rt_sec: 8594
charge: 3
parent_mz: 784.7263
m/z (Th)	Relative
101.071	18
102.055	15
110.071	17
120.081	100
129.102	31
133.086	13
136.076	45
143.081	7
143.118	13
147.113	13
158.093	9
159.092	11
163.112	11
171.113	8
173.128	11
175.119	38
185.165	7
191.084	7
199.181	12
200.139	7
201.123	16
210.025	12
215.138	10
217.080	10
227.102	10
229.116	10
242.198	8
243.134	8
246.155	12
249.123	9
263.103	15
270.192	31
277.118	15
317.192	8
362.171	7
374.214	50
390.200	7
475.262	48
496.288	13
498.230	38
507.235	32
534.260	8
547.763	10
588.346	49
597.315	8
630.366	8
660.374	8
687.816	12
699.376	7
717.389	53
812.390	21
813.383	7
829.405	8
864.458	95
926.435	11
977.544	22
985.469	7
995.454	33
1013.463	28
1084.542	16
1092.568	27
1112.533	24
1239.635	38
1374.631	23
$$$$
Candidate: RIPESGGDNSVFDIFELTGAAR selected as M+1 [90%]
Mods: none | Elemental formula: C102H159N29O35 | Theoretical neutral mass: 2350.1553 Da | Share of listed intensity explained: 76% | Cleavages seen: 16 of 21 | From protein: Thrombospondin-1 (THBS1, P07996) | Location: 20-41 | Neutral mass: 2351.157 Da (M+1 peak) | Order not shown by the fragments: R1-I2, P3-E4, S5-D8
Peak identities: [(175.119, "y1"), (246.155, "y2"), (317.192, "y3"), (374.214, "y4"), (475.262, "y5"), (588.346, "y6"), (717.389, "y7"), (864.458, "y8"), (977.544, "y9"), (1092.568, "y10"), (1239.635, "y11"), (270.192, "b2"), (496.288, "b4"), (812.390, "b8"), (926.435, "b9"), (1013.463, "b10"), (507.235, "b10(2+)"), (1112.533, "b11"), (1374.631, "b13"), (687.816, "b13(2+)"), (158.093, "y1-17"), (699.376, "y7-18"), (995.454, "b10-18"), (498.230, "b10-18(2+)"), (547.763, "b11-18(2+)"), (242.198, "a2"), (985.469, "a10"), (1084.542, "a11"), (143.081, "AA internal"), (215.138, "LT internal"), (217.080, "ES internal"), (227.102, "PE internal"), (243.134, "EL internal"), (249.123, "FE-28 internal"), (263.103, "FD internal"), (277.118, "FE internal"), (362.171, "VFD internal"), (390.200, "IFE internal"), (102.055, "imm. E"), (120.081, "imm. F")]

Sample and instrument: Biological source: Homo sapiens. Ions fragmented via HCD.